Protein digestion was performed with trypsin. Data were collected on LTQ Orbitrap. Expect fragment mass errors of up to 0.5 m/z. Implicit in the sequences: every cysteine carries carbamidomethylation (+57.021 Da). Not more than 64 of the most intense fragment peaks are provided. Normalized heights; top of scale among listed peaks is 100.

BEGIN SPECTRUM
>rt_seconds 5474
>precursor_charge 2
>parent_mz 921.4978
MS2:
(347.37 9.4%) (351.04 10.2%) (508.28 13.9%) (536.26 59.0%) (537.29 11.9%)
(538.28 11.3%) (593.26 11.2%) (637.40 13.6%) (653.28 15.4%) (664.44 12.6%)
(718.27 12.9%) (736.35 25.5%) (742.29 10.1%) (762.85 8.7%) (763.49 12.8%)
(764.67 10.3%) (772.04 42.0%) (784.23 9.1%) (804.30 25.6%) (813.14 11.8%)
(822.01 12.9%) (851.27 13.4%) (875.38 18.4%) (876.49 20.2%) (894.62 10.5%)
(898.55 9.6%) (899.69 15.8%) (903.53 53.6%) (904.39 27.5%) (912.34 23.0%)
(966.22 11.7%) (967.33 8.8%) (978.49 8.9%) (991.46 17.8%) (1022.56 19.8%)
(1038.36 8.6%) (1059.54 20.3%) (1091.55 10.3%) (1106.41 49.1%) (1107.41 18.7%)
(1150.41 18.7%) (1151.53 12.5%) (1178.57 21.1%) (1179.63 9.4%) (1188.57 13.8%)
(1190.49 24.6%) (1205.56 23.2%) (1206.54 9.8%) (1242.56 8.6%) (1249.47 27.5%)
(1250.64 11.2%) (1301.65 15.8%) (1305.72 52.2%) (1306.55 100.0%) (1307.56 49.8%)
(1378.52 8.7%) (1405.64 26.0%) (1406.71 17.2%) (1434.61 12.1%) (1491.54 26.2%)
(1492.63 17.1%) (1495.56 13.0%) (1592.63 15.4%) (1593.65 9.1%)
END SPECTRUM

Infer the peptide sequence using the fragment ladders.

The neutral mass calculated from the precursor m/z 921.4978 and charge 2+ is 1840.981 Da.

From the C-terminus, the y series, with water plus one proton (19.018) as its origin:
y(n) 351.04: +332.02 = a stretch of undetermined residues
y(n) 593.26: +242.22 = a gap consistent with E + L/I, or K/Q + N
y(n) 664.44: +71.18 = A
y(n) 763.49: +99.05 = V
y(n) 876.49: +113.00 = L/I
y(n) 991.46: +114.97 = D
y(n) 1106.41: +114.95 = D
y(n) 1205.56: +99.15 = V
y(n) 1306.55: +100.99 = T
y(n) 1405.64: +99.09 = V
Remaining mass between the last y ion and MH+: 436.35 = a stretch of undetermined residues

Starting from a proton (1.007), the b series reads from the N-terminus:
b(n) 536.26: +535.25 = a stretch of undetermined residues
b(n) 637.40: +101.14 = T
b(n) 736.35: +98.95 = V
b(n) 851.27: +114.92 = D
b(n) 966.22: +114.95 = D
b(n) 1178.57: +212.35 = a gap consistent with D + P, or L/I + V
b(n) 1249.47: +70.90 = A
b(n) 1378.52: +129.05 = E
b(n) 1491.54: +113.02 = L/I
b(n) 1592.63: +101.09 = T
MH+ less water exceeds the last b ion by 231.35, corresponding to a gap consistent with A + C(+57.02)

Putting the steps together: <gap 436.35>VTVDDLVAELT<gap 231.35>. This is not a full sequence. Leu and Ile weigh the same, so both are written L.

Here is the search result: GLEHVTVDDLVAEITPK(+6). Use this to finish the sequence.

The gap of 436.35 is GLEH, calculated 436.207.
The gap of 231.35 is PK(+6), calculated 231.168.
Its calculated mass is 1840.988 Da, and the precursor gives 1840.981.

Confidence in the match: 99%
Fragment matches: 351.04 = y3; 508.28 = a5; 536.26 = b5; 537.29 = b5 isotope; 593.26 = y5; 637.40 = b6; 664.44 = y6; 718.27 = b7-H2O; 736.35 = b7; 763.49 = y7; 772.04 = y14 2+; 851.27 = b8; 876.49 = y8; 912.34 = parent-H2O 2+; 966.22 = b9; 967.33 = b9 isotope; 991.46 = y9; 1106.41 = y10; 1107.41 = y10 isotope; 1178.57 = b11; 1179.63 = b11 isotope; 1188.57 = y11-NH3; 1205.56 = y11; 1206.54 = y11 isotope; 1249.47 = b12; 1250.64 = b12 isotope; 1306.55 = y12; 1307.56 = y12 isotope; 1378.52 = b13; 1405.64 = y13; 1406.71 = y13 isotope; 1491.54 = b14; 1492.63 = b14 isotope; 1592.63 = b15; 1593.65 = b15 isotope